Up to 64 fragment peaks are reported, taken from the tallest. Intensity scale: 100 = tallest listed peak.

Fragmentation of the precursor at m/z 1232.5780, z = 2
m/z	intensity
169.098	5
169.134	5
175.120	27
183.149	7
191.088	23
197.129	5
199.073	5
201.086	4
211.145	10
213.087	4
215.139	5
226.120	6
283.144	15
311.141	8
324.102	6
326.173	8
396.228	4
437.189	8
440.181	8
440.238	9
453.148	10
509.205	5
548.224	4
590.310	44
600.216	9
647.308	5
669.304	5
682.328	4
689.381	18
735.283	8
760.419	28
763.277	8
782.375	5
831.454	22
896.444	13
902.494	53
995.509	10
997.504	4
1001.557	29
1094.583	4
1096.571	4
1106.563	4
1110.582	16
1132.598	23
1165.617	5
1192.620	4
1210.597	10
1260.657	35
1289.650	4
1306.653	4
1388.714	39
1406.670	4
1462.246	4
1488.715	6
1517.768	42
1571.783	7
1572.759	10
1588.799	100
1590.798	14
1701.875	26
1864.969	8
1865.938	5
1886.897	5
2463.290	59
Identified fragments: y1 (175.120), y5 (590.310), y6 (689.381), y7 (760.419), y8 (831.454), y9 (902.494), y10 (1001.557), y11 (1132.598), y12 (1260.657), y13 (1388.714), y14 (1517.768), y15 (1588.799), y16 (1701.875), y17 (1864.969), b2 (311.141), b3 (440.181), b4 (600.216), b5 (763.277), y15-NH3 (1571.783), a2 (283.144), a5 (735.283), internal-AE (201.086), internal-C[Carbamidomethyl]Y (324.102), internal-C[Carbamidomethyl]YI (437.189), internal-EC[Carbamidomethyl]Y (453.148)
Call: YFEC[Carbamidomethyl]YIAEQQMVAAAVGMQVR
Reliability: 99%
Formula: C108H166N28O32S3
Mass error: +1.2 ppm
Share of listed intensity explained: 65%
Protein: Transketolase 2 (tktB, A0ABY3YVY9)
Neutral mass: 2463.141 Da
Residues the ladder does not order: Y1-F2, G17-V20

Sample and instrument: The material is from Streptomyces rimosus subsp. rimosus. Conditions of this sample: material: cells. Digestion: trypsin. Instrument of acquisition: Q Exactive HF. Peaks come from MaxQuant's processed lists, in which most multiply charged fragments are given as 1+.